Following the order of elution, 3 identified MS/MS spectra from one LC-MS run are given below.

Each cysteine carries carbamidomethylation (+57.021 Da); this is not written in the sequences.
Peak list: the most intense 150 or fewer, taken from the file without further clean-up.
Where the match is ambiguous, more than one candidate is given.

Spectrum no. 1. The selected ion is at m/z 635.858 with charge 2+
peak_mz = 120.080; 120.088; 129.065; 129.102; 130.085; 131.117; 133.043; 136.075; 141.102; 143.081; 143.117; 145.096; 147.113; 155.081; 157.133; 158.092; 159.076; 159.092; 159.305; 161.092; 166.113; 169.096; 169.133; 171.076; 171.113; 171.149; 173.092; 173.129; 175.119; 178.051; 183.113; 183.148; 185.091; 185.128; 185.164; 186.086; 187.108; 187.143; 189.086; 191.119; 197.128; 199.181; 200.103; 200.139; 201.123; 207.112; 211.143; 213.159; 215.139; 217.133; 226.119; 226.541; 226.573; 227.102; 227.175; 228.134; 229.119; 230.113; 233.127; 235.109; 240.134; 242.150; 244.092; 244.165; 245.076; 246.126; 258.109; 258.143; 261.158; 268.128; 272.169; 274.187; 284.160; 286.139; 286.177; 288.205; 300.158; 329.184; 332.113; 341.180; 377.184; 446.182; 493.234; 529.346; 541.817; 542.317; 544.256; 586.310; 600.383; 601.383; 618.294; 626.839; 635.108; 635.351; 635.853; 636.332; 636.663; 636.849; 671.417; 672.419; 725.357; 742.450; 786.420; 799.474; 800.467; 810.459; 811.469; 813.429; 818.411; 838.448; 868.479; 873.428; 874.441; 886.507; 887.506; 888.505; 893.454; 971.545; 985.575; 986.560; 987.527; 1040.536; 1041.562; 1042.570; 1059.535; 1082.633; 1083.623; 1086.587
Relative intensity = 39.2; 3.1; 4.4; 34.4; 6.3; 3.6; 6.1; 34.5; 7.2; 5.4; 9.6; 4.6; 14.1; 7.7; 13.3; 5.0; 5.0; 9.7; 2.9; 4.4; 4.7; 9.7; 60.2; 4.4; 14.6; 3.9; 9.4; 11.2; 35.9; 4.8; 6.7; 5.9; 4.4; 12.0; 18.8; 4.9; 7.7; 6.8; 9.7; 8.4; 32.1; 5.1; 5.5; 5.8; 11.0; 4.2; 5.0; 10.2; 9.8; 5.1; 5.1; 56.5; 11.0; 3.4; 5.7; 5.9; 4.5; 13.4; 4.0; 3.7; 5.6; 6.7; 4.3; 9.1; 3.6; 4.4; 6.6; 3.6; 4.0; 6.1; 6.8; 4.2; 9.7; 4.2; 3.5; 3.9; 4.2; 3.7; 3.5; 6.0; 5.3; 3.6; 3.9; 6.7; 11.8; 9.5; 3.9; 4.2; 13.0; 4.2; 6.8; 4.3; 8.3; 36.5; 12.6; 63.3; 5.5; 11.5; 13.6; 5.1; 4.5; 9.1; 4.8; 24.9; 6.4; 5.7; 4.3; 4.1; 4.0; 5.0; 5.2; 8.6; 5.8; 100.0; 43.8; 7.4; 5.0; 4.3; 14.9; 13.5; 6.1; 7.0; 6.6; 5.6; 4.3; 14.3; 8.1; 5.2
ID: STPVSGAAAALVAR
ID confidence: almost certain, 99%
Annotation: 175.119 y_1, 529.346 y_5, 600.383 y_6, 671.417 y_7, 742.450 y_8, 799.474 y_9, 886.507 y_10, 985.575 y_11, 1082.633 y_12, 541.817 y_12 2+, 189.086 b_2, 286.139 b_3, 158.092 y_1-NH3, 171.076 b_2-H2O, 268.128 b_3-H2O, 161.092 a_2, 258.143 a_3, 635.853 parent 2+, 200.103 int. GAA, 284.160 int. PVS, 341.180 int. PVSG, 542.317 y_12 2+ 13C, 601.383 y_6 13C, 672.419 y_7 13C, 887.506 y_10 13C, 888.505 y_10 13C2

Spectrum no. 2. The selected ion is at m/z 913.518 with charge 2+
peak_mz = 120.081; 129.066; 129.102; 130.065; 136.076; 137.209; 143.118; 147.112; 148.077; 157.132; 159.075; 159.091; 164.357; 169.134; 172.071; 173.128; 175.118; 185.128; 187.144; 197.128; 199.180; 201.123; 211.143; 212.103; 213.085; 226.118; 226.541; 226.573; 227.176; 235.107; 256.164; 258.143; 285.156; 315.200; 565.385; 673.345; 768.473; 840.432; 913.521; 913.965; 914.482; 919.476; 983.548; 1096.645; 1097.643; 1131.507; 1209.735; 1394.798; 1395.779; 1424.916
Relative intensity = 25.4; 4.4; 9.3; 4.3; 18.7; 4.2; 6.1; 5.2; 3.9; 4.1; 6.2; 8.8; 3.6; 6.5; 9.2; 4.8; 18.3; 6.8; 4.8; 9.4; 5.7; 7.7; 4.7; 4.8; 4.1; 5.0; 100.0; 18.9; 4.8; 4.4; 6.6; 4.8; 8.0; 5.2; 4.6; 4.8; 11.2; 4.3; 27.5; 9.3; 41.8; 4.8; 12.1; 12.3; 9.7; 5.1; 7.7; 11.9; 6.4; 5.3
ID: GNLFGGAIISQPNVGILR
ID confidence: highly likely, 90%
Annotation: 175.118 y_1, 768.473 y_7, 983.548 y_9, 1096.645 y_10, 1209.735 y_11, 1394.798 y_14, 172.071 b_2, 285.156 b_3, 913.521 parent 2+, 120.081 imm(F), 1097.643 y_10 13C

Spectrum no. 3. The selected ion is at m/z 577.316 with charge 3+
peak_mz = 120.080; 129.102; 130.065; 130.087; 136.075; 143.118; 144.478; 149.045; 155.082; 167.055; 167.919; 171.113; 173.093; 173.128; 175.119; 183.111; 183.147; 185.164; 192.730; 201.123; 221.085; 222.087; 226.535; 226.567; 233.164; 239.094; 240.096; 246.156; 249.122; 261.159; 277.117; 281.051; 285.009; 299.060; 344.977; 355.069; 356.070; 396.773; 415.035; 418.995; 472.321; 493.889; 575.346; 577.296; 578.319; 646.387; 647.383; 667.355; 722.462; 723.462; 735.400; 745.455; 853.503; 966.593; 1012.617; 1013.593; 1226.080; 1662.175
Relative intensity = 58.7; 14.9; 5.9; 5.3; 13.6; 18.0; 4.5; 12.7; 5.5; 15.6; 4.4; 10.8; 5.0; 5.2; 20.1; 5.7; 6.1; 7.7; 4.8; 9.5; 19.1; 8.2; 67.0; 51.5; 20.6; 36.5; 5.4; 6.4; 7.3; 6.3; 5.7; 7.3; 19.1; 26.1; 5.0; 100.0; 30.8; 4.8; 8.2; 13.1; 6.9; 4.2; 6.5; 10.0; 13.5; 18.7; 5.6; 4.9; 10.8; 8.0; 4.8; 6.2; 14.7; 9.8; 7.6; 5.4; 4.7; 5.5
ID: IFEGSTEIMHLLIAR
ID confidence: almost certain, 99%
Annotation: 175.119 y_1, 246.156 y_2, 472.321 y_4, 722.462 y_6, 853.503 y_7, 966.593 y_8, 735.400 y_13 2+, 261.159 b_2, 233.164 a_2, 120.080 imm(F), 723.462 y_6 13C

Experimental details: Cleaved with trypsin. Instrument: Orbitrap Exploris 480.